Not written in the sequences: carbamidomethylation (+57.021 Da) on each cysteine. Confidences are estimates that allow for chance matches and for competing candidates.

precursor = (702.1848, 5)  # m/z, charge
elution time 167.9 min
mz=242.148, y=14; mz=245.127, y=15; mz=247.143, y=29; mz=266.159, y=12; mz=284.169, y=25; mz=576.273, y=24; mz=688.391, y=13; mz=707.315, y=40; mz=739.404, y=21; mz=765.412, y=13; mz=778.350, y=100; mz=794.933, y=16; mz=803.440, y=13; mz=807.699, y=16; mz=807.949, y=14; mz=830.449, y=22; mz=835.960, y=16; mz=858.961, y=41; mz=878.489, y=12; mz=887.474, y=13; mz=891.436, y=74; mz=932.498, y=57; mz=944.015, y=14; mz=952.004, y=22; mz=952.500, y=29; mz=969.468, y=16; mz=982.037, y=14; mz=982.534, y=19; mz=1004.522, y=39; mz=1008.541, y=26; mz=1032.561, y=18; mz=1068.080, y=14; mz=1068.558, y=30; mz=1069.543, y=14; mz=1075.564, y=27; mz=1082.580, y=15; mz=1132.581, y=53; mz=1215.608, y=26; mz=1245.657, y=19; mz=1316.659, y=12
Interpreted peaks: y2 = 284.169 | y4 = 576.273 | y5 = 707.315 | y6 = 778.350 | y7 = 891.436 | y8 = 1004.522 | y9 = 1075.564 | y10 = 1132.581 | y11 = 1245.657 | b2 = 247.143 | b11 = 1215.608 | y2-H2O = 266.159 | b17-H2O(2+) = 944.015 | LGA internal = 242.148 | PF internal = 245.127
Rank 1: VFEGNRPTNSIVFTKLTPFILGALIAMYEHK (90%)
Error: +2.3 ppm; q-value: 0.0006; Protein: Glucose-6-phosphate isomerase (Gpi, P06745); Location: 467-497; Stretches of unproven order: V1-F2, E3-I11, V12-I20, Y28-E29, H30-K31

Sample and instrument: Material from Mus musculus was analysed. The protease here was trypsin. The peptide ions were fragmented by HCD; the mass spectrometer was Q Exactive Plus.